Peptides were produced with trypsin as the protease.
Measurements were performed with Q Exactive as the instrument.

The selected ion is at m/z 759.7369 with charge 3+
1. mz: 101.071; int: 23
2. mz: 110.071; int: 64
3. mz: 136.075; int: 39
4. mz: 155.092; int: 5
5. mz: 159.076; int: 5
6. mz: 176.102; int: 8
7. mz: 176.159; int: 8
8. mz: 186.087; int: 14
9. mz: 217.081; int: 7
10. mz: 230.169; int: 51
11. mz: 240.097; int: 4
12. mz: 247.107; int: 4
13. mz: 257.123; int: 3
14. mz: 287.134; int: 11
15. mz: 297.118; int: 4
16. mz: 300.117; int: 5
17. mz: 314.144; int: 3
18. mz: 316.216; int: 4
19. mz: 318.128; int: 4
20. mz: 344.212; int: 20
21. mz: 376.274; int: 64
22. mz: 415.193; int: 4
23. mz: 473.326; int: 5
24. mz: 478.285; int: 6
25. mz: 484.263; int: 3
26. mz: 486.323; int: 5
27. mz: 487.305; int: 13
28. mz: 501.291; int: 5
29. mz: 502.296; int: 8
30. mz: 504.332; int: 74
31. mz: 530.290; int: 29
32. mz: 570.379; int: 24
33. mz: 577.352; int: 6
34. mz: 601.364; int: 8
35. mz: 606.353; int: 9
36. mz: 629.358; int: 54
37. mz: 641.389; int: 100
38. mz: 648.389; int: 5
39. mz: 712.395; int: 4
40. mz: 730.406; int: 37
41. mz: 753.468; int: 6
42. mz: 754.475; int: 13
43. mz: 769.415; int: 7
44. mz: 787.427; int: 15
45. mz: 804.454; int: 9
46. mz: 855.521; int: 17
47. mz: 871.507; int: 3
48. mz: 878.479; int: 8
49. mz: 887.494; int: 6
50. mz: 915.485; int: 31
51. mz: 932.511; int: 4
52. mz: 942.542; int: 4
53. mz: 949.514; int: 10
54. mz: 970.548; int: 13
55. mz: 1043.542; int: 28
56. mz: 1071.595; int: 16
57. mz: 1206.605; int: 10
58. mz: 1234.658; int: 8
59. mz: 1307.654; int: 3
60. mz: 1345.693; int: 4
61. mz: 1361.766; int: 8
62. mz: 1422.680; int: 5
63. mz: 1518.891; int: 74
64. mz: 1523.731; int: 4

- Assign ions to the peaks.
  immonium Q	101.07
immonium H	110.07
immonium Y	136.08
int. TG	159.08
int. GQ	186.09
int. TD	217.08
cleaved tag	230.17
int. QQ	257.12
int. TGQ	287.13
int. TDT-H2O	300.12
int. GQQ	314.14
a1	316.22
int. TDT	318.13
b1	344.21
y1	376.27
int. TGQQ	415.19
y2-H2O	486.32
y2-NH3	487.31
a2	502.30
y2	504.33
b2	530.29
a3	601.36
b3	629.36
y3	641.39
b4-H2O	712.40
b4	730.41
y4	754.48
b5-H2O	769.42
b5	787.43
y5	855.52
a6	887.49
b6	915.49
y6	970.55
b7	1043.54
y7	1071.60
b8	1206.61
y8	1234.66
b9	1307.65
y9-NH3	1345.69
b10	1422.68
b11	1523.73

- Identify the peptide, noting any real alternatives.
  (tmt)-NWVTGQQYTDTLHQK(tmt) [very high, 99%]

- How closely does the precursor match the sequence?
  theoretical_mz=759.7391; error=-2.9 ppm.

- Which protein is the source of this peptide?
  Nitric oxide synthase (NEMVEDRAFT_v1g110599, A7SA75), residues 30 to 44.

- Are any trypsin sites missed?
  The peptide contains none.